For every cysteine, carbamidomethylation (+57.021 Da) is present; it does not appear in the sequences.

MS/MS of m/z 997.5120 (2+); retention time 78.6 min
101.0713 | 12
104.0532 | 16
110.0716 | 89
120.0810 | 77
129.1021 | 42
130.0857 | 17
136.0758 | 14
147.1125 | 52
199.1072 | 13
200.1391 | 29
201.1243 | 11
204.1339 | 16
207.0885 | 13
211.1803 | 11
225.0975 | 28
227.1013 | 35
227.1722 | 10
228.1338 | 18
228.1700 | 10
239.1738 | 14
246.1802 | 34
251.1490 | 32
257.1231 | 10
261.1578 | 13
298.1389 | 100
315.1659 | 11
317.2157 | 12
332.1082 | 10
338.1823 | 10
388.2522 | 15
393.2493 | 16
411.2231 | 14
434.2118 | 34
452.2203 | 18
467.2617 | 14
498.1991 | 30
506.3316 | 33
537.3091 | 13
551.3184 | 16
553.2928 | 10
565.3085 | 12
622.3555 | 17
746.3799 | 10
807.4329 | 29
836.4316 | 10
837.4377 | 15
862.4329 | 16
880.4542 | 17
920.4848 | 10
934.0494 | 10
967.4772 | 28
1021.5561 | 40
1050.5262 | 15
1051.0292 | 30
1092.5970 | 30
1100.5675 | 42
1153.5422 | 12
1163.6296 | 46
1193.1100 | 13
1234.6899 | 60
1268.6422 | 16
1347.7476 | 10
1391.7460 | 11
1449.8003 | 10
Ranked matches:
  MSMPEALAAATINAAYALGK (secure, 99%)
Theoretical neutral mass: 1993.0013 Da | Precursor mass error: +4.1 ppm | Precursor neutral mass: 1993.009 Da
Peak assignments: 147.11: y1 | 204.13: y2 | 317.22: y3 | 388.25: y4 | 551.32: y5 | 622.36: y6 | 807.43: y8 | 1021.56: y10 | 1092.60: y11 | 1163.63: y12 | 1234.69: y13 | 1347.75: y14 | 129.10: y1-H2O | 130.09: y1-NH3 | 332.11: b3-H2O | 257.12: internal NAA | 298.14: internal PEA | 315.17: internal AAAT | 411.22: internal PEAL | 553.29: internal PEALAA | 104.05: immonium M | 136.08: immonium Y

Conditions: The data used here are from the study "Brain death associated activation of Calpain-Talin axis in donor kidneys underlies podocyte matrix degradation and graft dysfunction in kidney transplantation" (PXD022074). This one is from Homo sapiens. The sample: run type: fraction series; material: kidney cortex biopsy, pooled; fraction: gel slice 15. Digestion enzyme: trypsin. MS instrument: Q Exactive HF.